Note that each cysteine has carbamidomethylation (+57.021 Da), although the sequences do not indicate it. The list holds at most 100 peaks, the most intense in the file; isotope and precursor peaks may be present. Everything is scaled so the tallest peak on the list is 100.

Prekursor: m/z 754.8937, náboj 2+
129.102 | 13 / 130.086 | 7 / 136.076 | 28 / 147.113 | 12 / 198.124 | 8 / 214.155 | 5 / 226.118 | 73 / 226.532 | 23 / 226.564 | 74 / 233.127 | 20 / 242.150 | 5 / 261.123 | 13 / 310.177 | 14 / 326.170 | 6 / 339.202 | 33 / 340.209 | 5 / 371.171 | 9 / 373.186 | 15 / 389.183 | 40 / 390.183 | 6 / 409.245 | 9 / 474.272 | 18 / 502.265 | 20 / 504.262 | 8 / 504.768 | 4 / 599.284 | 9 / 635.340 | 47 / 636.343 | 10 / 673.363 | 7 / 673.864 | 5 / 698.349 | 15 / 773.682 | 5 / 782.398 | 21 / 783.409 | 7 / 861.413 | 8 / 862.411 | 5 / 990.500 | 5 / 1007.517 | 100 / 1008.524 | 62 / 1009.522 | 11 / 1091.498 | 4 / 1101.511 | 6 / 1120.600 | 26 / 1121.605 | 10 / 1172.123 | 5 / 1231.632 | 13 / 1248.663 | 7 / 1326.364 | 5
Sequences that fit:
1. YPQLPQFPEVYK, 0.99
Mods: none; Chemical formula: C74H105N15O19; Calculated mass: 1507.7711 Da; Precursor mass error: +1.1 ppm; Matched intensity: 83%; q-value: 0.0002; From protein: Probable 2,3-bisphosphoglycerate-independent phosphoglycerate mutase (apgM, A0A1M7T5P0); Precursor neutral mass: 1507.773 Da
Assigned peaks:
- 147.113: y1
- 310.177: y2
- 409.245: y3
- 635.340: y5
- 782.398: y6
- 1007.517: y8
- 504.262: y8(2+)
- 1120.600: y9
- 1248.663: y10
- 673.363: y11(2+)
- 261.123: b2
- 389.183: b3
- 502.265: b4
- 129.102: y1-H2O
- 130.086: y1-NH3
- 990.500: y8-NH3
- 1231.632: y10-NH3
- 371.171: b3-H2O
- 233.127: a2
- 474.272: a4
- 198.124: int PQ-CO
- 214.155: int QL-CO
- 226.118: int PQ
- 242.150: int QL
- 326.170: int PEV
- 339.202: int PQL
- 373.186: int PQF
- 599.284: int PQFPE
- 698.349: int PQFPEV
- 136.076: immonium Y
- 390.183: b3+i
- 504.768: y8(2+)+i
- 636.343: y5+i
- 673.864: y11(2+)+i
- 1008.524: y8+i
- 1009.522: y8+2i
- 1121.605: y9+i

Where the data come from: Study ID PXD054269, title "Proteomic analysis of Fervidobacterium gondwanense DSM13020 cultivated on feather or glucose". The biological material was derived from Fervidobacterium gondwanense DSM 13020. Sample conditions: strain: DSM 13020; genome: CP126501. The proteins underwent trypsin digestion. Instrument used: Orbitrap Exploris 480.